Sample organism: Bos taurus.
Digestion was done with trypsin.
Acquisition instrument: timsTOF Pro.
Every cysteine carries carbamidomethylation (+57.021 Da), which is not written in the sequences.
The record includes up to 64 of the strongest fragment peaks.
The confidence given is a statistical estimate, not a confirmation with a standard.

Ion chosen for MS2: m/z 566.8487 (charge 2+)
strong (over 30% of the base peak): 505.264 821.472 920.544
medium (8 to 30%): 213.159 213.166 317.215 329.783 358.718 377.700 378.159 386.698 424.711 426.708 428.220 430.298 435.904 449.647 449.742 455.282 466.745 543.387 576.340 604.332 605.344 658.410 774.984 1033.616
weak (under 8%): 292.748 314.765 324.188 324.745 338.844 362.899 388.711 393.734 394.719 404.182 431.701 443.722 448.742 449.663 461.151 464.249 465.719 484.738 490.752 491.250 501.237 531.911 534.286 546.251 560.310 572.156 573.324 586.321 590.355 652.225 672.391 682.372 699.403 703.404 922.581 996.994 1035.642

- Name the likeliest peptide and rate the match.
  VLVYDLLLGK (confidence 0.99)

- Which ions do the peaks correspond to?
    317.215 y3
  430.298 y4
  543.387 y5
  658.410 y6
  821.472 y7
  920.544 y8
  1033.616 y9
  213.159 b2
  703.404 b6
  455.282 internal DLLL
  491.250 internal LVYD
  505.264 internal YDLL